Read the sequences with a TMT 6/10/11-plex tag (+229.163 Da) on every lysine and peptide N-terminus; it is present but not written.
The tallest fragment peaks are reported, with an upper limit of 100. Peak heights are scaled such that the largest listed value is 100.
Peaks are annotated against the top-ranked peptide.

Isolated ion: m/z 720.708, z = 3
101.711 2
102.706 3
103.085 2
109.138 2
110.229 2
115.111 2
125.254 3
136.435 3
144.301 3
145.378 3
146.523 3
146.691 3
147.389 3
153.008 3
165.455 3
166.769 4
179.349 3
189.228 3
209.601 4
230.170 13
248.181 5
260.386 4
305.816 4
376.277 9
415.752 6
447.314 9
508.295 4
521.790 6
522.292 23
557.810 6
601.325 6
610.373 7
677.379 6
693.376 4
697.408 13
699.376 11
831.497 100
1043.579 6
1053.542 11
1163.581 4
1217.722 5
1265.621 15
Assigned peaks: 376.277 (y1) | 447.314 (y2) | 610.373 (y3) | 697.408 (y4) | 831.497 (b3) | 1043.579 (b5) | 522.292 (b5++) | 557.810 (b6++) | 601.325 (b7++) | 1053.542 (y8-CH4SO) | 1265.621 (y10-CH4SO) | 699.376 (prec-CH4SO+++) | 230.170 (tag ion)
Match: KEDPDASM[+15.9949]DSYAK
P(correct): 99%
Modified residues: oxidation on M8
Elemental formula: C84[13C]12H153N18[15N]3O32S
Calculated mass: 2159.1025 Da
Backbone bonds with an ion: 8 of 12
From protein: carnitine O-palmitoyltransferase (CPT1A, A0A8C0S023)
Stretches of unproven order: K1-D3, P4-D5, M8-D9

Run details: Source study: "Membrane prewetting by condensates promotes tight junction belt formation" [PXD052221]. The origin of the sample is Canis lupus familiaris. The sample: strain: MDCK-II. The sample was digested using trypsin. The peptides were measured on Orbitrap Fusion Lumos.